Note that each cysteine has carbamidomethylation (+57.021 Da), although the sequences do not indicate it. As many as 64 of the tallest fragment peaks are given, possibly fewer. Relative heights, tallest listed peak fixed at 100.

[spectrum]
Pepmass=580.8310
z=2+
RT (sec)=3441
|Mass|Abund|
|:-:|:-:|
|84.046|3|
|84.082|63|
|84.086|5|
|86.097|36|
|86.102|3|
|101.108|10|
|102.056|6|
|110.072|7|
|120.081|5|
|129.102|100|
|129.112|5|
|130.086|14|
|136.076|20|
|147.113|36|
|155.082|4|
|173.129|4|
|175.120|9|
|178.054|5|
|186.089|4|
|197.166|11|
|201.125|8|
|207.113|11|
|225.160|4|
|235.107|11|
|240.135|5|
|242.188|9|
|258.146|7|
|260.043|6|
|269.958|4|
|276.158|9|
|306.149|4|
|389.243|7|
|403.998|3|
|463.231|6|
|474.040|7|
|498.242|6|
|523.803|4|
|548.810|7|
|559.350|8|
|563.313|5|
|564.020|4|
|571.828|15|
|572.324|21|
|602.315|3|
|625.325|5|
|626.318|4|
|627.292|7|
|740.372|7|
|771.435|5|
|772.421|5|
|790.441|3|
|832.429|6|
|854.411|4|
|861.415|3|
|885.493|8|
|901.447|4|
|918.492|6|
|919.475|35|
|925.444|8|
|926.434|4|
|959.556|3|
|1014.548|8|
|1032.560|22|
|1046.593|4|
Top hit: KLSGTN[Deamidated]AVLEK
Probability: 95%
Formula: C50H89N13O18; Intensity explained: 64%; Source protein: RNA polymerase-associated protein RTF1 (RTF1, P53064); Protein positions: 391-401; Taxon: Saccharomyces cerevisiae; Observed mass: 1159.647 Da
What each peak is:
  84.046 E-H2O immonium
  84.082 K-NH3 immonium
  86.097 L/I immonium
  101.108 a1
  102.056 E immonium
  129.102 y1-H2O
  130.086 y1-NH3
  147.113 y1
  225.160 b2-NH3
  242.188 b2
  258.146 y2-H2O
  276.158 y2
  389.243 y3
  559.350 y5
  571.828 prec-H2O++
  572.324 prec-NH3++
  602.315 b6
  772.421 b8
  832.429 y8
  885.493 b9
  919.475 y9
  1014.548 b10
  1032.560 y10

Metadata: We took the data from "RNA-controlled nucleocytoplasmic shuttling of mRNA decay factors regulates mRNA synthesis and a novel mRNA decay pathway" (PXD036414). The biological material was derived from Saccharomyces cerevisiae. Conditions of this sample: treatment: anti-FLAG pull-down (bait Xrn1-FLAG); extract: SDS-PAGE in-gel tryptic digest. Digestion enzyme: trypsin. The instrument was Q Exactive, and the fragmentation method was HCD.